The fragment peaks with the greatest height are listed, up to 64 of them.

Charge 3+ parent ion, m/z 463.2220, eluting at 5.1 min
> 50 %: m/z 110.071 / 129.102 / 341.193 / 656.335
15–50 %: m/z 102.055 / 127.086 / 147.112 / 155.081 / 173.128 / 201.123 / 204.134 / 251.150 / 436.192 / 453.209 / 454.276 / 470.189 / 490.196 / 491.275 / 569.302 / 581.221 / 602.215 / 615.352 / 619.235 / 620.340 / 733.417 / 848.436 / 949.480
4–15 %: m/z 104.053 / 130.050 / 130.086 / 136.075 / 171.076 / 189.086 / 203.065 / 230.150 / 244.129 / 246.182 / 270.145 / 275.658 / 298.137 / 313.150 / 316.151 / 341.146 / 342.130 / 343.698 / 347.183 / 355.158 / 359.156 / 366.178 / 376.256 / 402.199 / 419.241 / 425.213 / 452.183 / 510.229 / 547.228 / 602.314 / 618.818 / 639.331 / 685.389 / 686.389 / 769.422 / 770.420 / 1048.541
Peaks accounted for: 147.112 is y(1) +K, 204.134 is y(2) +G, 341.193 is y(3) +H, 454.276 is y(4) +L, 569.302 is y(5) +D, 656.335 is y(6) +S, 769.422 is y(7) +L, 244.129 is b(2) +KD, 359.156 is b(3) +D, 490.196 is b(4) +M, 619.235 is b(5) +E, 129.102 is y(1)-H2O, 130.086 is y(1)-NH3, 341.146 is b(3)-H2O, 342.130 is b(3)-NH3, 171.076 is b(3)-H2O++, 602.215 is b(5)-NH3, 173.128 is int(LS-CO), 201.123 is int(LS), 203.065 is int(SD), 251.150 is int(LH), 298.137 is int(LSD-H2O), 316.151 is int(LSD), 366.178 is int(DLH), 453.209 is int(SDLH), 102.055 is immonium E, 104.053 is immonium M, 110.071 is immonium H
Ranked matches: {"KDDMELSDLHGK": 0.99}
Molecular formula: C57H94N16O22S
Calculated monoisotopic mass: 1386.6449 Da
Mass error: -0.5 ppm
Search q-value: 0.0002
Neutral mass: 1386.644 Da
Order taken from the database: K1-D2

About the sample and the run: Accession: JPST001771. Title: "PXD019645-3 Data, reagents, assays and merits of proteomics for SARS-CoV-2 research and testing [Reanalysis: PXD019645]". Experimental condition: material: cells. Peptides were generated by digestion with trypsin. Spectra from Orbitrap Fusion Lumos.